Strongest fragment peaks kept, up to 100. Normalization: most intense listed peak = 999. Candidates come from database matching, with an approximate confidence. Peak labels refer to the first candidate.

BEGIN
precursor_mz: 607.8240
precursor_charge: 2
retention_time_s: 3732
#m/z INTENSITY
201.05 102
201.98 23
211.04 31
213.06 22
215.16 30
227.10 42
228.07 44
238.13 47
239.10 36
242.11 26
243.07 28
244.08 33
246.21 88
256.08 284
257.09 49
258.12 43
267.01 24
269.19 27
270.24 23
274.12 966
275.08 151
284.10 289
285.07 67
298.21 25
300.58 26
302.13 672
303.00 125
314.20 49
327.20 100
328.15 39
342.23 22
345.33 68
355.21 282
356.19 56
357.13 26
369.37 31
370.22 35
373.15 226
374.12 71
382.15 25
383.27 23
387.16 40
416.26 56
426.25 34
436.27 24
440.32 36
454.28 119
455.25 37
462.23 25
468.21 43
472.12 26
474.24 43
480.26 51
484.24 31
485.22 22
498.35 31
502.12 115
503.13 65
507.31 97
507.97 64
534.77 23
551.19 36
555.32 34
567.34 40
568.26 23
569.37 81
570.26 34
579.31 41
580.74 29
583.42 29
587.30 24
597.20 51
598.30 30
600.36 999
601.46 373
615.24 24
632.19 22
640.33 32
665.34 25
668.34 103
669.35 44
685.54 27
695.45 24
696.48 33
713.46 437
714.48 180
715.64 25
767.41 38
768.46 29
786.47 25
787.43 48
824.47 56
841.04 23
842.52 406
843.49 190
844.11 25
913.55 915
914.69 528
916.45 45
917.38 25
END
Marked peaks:
mz,ion
246.21,y2 +VK
345.33,y3 +V
416.26,y4 +A
600.36,y6 +PS
713.46,y7 +L
842.52,y8 +E
913.55,y9 +A
302.13,b2 +DW
373.15,b3 +A
502.12,b4 +E
615.24,b5 +L
327.20,y3-18
695.45,y7-18
696.48,y7-17
824.47,y8-18
284.10,b2-18
355.21,b3-18
484.24,b4-18
274.12,a2
474.24,a4
356.19,b3-18 13C
374.12,b3 13C
601.46,y6 13C
714.48,y7 13C
843.49,y8 13C
914.69,y9 13C
Likeliest peptide: DWAELPSAVVK
Reliability: firm, 99%
Runners-up: none
Modified residues: none
Chemical formula: C56H87N13O17
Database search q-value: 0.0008

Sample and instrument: The biological material was derived from Arabidopsis thaliana. Sample conditions: genotype: DCS5 overexpression (YFP tag); treatment: immunoprecipitation bait DCS5 (YFP tag). Protease: trypsin. The measurements used Orbitrap Fusion as the mass spectrometer and HCD for fragmentation. MS2 resolution: low (0.5 m/z tolerance).